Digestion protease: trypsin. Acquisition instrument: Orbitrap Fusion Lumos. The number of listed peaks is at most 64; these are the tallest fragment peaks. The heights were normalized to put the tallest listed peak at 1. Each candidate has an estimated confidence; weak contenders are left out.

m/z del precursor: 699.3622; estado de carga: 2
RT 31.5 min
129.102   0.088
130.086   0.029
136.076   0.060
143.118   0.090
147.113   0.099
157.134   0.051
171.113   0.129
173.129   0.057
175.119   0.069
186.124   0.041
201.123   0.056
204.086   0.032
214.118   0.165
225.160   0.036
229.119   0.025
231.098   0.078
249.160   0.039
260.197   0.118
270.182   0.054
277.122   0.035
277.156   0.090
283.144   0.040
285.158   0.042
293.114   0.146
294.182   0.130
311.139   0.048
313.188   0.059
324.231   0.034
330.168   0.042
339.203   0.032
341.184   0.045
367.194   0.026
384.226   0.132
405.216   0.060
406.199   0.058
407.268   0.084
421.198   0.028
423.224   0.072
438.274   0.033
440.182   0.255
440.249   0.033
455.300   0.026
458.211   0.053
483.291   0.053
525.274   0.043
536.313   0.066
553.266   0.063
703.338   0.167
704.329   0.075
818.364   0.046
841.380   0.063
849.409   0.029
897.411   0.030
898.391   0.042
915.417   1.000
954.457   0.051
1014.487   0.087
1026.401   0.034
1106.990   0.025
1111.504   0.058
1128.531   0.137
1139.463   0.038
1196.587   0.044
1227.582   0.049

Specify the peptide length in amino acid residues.
It contains 13 residues.

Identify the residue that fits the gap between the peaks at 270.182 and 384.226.
The separation is 114.044, consistent with asparagine (N) at residue mass 114.043.

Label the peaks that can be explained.
a2 143.12, b2 171.11, y1 175.12, int. VN-CO 186.12, int. VN 214.12, b3 270.18, int. VVN 313.19, b4-NH3 367.19, b4 384.23, a5 455.30, y8^2+ 458.21, b5 483.29, y6 703.34, y7 818.36, y8-H2O 897.41, y8-NH3 898.39, y8 915.42, y9 1014.49, y10-NH3 1111.50, y10 1128.53, y11 1227.58

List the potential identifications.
{"AVVNVPDTNSPER": 0.90}

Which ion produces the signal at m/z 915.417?
The ion at m/z 915.417 is y8, corresponding to the last 8 residues (PDTNSPER), charge 1+.